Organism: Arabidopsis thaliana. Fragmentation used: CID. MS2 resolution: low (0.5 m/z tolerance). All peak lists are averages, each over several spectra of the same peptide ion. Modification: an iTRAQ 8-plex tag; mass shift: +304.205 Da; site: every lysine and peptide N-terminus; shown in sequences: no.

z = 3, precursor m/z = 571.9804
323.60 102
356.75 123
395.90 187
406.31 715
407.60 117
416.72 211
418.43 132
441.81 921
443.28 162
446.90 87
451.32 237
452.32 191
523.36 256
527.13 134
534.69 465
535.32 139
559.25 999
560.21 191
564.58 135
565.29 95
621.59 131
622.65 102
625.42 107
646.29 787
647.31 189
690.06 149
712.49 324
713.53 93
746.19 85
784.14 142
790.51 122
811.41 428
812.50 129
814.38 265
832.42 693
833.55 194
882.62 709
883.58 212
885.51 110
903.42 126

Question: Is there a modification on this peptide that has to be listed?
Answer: No, none.

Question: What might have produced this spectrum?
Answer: IFFVAWSPDTAR - 99%

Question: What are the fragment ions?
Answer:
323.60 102 y6^2
356.75 123 none
395.90 187 none
406.31 715 b4^2
407.60 117 none
416.72 211 y7^2
418.43 132 b1
441.81 921 b5^2
443.28 162 none
446.90 87 none
451.32 237 none
452.32 191 none
523.36 256 none
527.13 134 none
534.69 465 b6^2
535.32 139 none
559.25 999 y5
560.21 191 y5 iso1
564.58 135 none
565.29 95 b2
621.59 131 none
622.65 102 none
625.42 107 none
646.29 787 y6
647.31 189 y6 iso1
690.06 149 none
712.49 324 b3
713.53 93 b3 iso1
746.19 85 none
784.14 142 none
790.51 122 none
811.41 428 b4
812.50 129 b4 iso1
814.38 265 none
832.42 693 y7
833.55 194 y7 iso1
882.62 709 b5
883.58 212 b5 iso1
885.51 110 none
903.42 126 y8

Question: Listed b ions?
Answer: b1, b2, b3, b4, b5 and b6.